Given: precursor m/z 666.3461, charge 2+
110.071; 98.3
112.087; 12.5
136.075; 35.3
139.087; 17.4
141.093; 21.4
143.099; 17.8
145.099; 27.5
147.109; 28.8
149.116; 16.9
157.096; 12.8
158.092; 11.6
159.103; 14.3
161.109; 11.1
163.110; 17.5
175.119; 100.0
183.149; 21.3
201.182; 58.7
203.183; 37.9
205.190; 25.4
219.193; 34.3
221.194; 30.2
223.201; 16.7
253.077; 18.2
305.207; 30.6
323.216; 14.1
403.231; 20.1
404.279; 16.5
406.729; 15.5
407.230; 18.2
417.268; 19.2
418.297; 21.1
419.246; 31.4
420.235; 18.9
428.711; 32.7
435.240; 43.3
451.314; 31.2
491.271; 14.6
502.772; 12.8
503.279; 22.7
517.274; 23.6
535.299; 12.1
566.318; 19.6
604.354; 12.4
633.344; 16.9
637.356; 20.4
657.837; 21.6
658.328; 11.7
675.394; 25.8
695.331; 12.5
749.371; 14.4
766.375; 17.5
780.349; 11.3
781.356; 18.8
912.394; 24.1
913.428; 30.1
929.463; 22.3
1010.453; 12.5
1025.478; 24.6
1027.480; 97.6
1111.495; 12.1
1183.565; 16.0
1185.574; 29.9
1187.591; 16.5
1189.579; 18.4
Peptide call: [+304.2054]-NFAYEVER
Confidence: 98%
Elemental formula: C53[13C]7H90N15[15N]O18
Calculated mass: 1330.6824 Da
Mass error: -3.6 ppm
Matched intensity: 22%
Bond coverage: 5 of 7
From protein: Protein mesh (C7M84_003489, A0A423TMW9)
Protein's organism: Penaeus vannamei
Residues the ladder does not order: Y4-E5, V6-E7
Annotated peaks: immonium R-NH3 = 112.087; immonium Y = 136.075; y1-NH3 = 158.092; y1 = 175.119; y3 = 403.231; b1 = 419.246; b2 = 566.318; b3 = 637.356; parent-NH3++ = 657.837; y5 = 695.331; y6 = 766.375; y7 = 913.428; b5 = 929.463

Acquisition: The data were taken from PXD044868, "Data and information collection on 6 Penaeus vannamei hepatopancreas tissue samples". This sample is of Penaeus vannamei origin. The sample: material: hepatopancreas; treatment: white spot syndrome virus infection; time: 12 h post infection. The proteins were cleaved with trypsin. Mass spectrometer used: Q Exactive HF.